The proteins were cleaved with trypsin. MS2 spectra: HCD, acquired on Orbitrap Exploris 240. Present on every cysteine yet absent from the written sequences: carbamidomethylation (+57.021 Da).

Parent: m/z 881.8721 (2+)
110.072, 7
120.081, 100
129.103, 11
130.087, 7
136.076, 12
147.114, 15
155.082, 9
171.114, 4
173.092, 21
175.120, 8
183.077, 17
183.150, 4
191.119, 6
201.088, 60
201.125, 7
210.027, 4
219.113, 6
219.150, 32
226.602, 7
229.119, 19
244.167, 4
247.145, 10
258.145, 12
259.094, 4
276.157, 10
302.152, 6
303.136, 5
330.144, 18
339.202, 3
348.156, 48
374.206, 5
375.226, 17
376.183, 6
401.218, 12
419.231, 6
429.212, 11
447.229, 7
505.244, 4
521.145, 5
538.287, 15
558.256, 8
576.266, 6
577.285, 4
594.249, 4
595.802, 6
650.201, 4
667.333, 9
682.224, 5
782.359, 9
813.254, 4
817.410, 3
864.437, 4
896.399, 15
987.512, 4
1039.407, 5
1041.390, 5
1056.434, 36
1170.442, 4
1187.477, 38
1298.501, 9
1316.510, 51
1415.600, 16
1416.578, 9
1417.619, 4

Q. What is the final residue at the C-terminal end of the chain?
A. That is lysine (K).

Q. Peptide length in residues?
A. It has 14 residues.

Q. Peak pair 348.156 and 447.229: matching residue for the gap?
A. Observed difference: 99.073. Matching residue: valine (V). Residue mass: 99.068.

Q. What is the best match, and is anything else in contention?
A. EAFVEMCNDEYVQ[Deamidated]K
Confidence: 99%

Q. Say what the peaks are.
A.
120.08	imm(F)
129.10	y1-H2O
130.09	y1-NH3
136.08	imm(Y)
147.11	y1
173.09	a2
183.08	b2-H2O
191.12	internal AF-CO
201.09	b2
201.13	internal VE-CO
219.11	internal AF
219.15	internal FV-CO
229.12	internal VE
247.15	internal FV
258.15	y2-H2O
276.16	y2
330.14	b3-H2O
348.16	b3
375.23	y3
419.23	a4
429.21	b4-H2O
447.23	b4
538.29	y4
558.26	b5-H2O
576.27	b5
667.33	y5
782.36	y6
896.40	y7
1039.41	y8-NH3
1056.43	y8
1170.44	y9-NH3
1187.48	y9
1298.50	y10-H2O
1316.51	y10
1415.60	y11

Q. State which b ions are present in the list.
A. b2, b3, b4 and b5.

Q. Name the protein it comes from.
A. Geranylgeranyl diphosphate reductase, chloroplastic (CHLP, Q9CA67), residues 409 to 422.

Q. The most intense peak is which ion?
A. The signal at m/z 120.081 corresponds to imm(F), namely the immonium ion of phenylalanine.